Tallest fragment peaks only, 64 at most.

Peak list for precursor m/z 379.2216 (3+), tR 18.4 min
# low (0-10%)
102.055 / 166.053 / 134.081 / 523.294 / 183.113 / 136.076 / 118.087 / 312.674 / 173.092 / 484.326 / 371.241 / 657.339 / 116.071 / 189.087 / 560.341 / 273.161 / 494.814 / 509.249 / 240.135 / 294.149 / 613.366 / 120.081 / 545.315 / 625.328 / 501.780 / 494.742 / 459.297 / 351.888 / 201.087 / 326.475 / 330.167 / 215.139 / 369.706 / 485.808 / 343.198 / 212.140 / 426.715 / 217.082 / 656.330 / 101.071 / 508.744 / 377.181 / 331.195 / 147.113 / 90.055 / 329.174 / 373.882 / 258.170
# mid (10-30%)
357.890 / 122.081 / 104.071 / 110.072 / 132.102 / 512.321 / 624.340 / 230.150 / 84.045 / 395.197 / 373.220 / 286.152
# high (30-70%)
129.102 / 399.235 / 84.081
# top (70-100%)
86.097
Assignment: RELITKTKM[Oxidation] (confidence 0.99)
Formula: C48H90N14O15S; Mass error: -0.1 ppm; Intensity explained: 54%; Backbone bonds with an ion: 7 of 8; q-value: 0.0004; Protein: DENN domain-containing protein 4C (DENND4C, Q5VZ89); Protein positions: 941-949; Taxon: Homo sapiens
Ions assigned: 166.053 [y1+]; 294.149 [y2+]; 395.197 [y3+]; 523.294 [y4+]; 624.340 [y5+]; 312.674 [y5++]; 286.152 [b2+]; 399.235 [b3+]; 512.321 [b4+]; 613.366 [b5+]; 485.808 [b8++]; 230.150 [y2-CH4SO+]; 459.297 [y4-CH4SO+]; 560.341 [y5-CH4SO+]; 484.326 [a4+]; 357.890 [precursor-CH4SO+++]; 373.220 [precursor-H2O+++]; 84.045 [imm. E-H2O]; 84.081 [imm. K-NH3]; 86.097 [imm. L/I]; 102.055 [imm. E]

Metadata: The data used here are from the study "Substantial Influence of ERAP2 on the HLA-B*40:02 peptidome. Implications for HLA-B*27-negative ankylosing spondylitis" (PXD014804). Sampled organism(s): Homo sapiens. Conditions of this sample: strain: HMy2.C1R transfected with HLA-B*40:02; material: B lymphoblastoid cells; extract: HLA class I-bound peptides (W6/32 immunoaffinity, acid elution). No protease digestion was performed before the peptides were measured. Mass spectrometer: Q Exactive. Fragmentation method: HCD.